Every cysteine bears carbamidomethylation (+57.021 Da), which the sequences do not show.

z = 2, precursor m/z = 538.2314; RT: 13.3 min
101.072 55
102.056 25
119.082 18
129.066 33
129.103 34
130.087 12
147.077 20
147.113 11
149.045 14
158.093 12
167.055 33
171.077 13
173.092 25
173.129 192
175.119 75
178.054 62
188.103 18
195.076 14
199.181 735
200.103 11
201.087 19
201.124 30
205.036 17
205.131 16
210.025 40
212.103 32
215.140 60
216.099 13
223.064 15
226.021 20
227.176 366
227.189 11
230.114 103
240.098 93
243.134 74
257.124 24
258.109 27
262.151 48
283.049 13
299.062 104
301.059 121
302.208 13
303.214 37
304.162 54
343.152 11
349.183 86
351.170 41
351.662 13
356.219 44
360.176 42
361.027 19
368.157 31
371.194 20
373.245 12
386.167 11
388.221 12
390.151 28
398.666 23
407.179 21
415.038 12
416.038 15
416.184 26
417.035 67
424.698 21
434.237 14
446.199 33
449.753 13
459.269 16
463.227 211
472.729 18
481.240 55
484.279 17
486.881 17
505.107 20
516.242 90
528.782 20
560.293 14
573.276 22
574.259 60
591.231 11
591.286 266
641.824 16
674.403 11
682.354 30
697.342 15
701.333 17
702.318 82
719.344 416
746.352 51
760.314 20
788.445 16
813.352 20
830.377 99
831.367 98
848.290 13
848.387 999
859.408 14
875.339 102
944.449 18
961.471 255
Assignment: TVDEDPDER (high, 90%)
Monoisotopic mass: 1074.4465 Da; Intensity explained: 9%; Bonds covered: 5 of 8; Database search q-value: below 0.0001; From protein: Cyclic AMP-dependent transcription factor ATF-7 (ATF7, P17544); Residues: 326-334; Taxon: Homo sapiens; Neutral mass: 1074.448 Da; Residues the ladder does not order: T1-V2, E4-D5, P6-D7
Peak assignments: 102.06 imm E; 158.09 y1-NH3; 173.13 a2; 175.12 y1; 201.12 b2; 304.16 y2; 516.24 y4; 760.31 y6; 875.34 y7

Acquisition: Taxonomy: Homo sapiens. Sample details: strain: NB4; material: cells; extract: neutravidin pulldown of biotinylated proteins; method: BioID, label-free DDA, Q Exactive HF-X. The protease here was trypsin. For these spectra the fragmentation method was HCD.